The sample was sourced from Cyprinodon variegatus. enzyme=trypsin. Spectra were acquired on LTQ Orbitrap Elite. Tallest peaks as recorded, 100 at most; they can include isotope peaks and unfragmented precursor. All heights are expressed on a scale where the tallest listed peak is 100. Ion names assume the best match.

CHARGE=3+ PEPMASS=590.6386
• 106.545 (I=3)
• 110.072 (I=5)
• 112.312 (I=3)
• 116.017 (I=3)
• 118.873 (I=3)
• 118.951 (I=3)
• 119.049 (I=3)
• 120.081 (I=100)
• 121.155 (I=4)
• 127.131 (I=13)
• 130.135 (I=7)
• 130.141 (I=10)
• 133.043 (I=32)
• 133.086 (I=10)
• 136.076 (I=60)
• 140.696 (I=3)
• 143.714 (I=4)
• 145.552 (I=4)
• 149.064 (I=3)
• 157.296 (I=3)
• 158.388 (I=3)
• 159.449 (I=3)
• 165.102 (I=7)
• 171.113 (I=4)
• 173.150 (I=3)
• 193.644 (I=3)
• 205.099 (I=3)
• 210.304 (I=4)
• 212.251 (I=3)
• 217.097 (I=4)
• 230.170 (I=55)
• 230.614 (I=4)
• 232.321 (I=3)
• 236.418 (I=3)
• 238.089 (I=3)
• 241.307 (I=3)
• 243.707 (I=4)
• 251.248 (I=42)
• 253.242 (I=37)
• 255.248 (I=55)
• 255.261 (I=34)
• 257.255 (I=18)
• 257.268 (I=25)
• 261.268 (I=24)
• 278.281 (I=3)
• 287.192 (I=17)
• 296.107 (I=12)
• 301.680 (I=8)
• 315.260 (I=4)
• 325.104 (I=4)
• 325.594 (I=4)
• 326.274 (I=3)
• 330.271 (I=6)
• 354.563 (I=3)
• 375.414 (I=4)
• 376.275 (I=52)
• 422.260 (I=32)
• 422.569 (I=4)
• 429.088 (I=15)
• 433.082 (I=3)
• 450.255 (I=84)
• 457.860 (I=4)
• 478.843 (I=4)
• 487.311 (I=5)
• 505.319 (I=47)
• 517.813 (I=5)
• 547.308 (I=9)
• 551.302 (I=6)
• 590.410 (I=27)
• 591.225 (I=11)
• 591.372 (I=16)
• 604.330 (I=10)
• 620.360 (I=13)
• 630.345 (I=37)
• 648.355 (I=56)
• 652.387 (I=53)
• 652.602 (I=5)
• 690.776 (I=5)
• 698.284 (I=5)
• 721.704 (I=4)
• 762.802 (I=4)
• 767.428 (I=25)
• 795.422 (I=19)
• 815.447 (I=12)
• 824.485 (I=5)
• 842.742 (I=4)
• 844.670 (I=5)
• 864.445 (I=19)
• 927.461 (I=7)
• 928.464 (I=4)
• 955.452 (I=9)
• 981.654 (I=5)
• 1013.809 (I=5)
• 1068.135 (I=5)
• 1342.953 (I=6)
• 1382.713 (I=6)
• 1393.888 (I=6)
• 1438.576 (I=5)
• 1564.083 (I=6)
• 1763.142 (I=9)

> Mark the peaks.
376.275 -> y1; 505.319 -> y2; 652.387 -> y3; 815.447 -> y4; 287.192 -> b1; 450.255 -> b2; 547.308 -> b3; 648.355 -> b4; 795.422 -> b5; 955.452 -> b6; 487.311 -> y2-H2O; 630.345 -> b4-H2O; 422.260 -> a2; 620.360 -> a4; 767.428 -> a5; 927.461 -> a6; 120.081 -> imm(F); 133.043 -> imm(C(cam)); 136.076 -> imm(Y); 230.170 -> cleaved tag; 127.131 -> reporter; 130.135 -> reporter; 130.141 -> reporter; 928.464 -> a6 isotope

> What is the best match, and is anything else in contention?
[TMT6plex]-GYPTFC[Carbamidomethyl]YFEK[TMT6plex] - confident, 99%

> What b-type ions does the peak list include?
b1, b2, b3, b4, b5 and b6.

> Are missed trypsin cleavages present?
None were missed.

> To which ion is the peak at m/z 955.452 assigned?
Ion b6 is the peak at m/z 955.452: the first 6 residues (GYPTFC), charge 1+.